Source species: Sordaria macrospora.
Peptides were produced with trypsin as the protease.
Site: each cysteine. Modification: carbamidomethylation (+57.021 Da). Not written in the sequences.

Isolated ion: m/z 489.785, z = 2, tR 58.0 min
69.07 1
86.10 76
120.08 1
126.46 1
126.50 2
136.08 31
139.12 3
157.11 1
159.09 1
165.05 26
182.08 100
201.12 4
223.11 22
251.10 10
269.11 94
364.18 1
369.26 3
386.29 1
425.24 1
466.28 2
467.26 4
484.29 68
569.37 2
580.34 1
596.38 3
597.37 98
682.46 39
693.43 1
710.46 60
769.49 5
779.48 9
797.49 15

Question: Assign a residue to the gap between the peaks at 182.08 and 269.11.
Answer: Gap 87.03: serine (S), residue mass 87.03.

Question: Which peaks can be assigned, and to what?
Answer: [(182.08, "y1 +Y"), (269.11, "y2 +S"), (369.26, "b3 +RVL"), (484.29, "b4 +D"), (597.37, "b5 +L"), (710.46, "b6 +I"), (797.49, "b7 +S"), (251.10, "y2-18"), (364.18, "y3-18"), (466.28, "b4-18"), (467.26, "b4-17"), (580.34, "b5-17"), (693.43, "b6-17"), (779.48, "b7-18"), (682.46, "a6"), (769.49, "a7"), (201.12, "internal IS"), (86.10, "immonium L/I"), (136.08, "immonium Y")]

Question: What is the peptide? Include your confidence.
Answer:
1) RVLDLISY: secure

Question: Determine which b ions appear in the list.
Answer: b3, b4, b5, b6 and b7.

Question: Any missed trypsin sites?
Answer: 1, namely after R1.

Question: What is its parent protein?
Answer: Glyceraldehyde-3-phosphate dehydrogenase (GPD, Q8WZN0), residues 322 to 329.

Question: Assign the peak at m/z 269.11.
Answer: m/z 269.11 corresponds to y2, i.e. the last 2 residues (SY), charge 1+.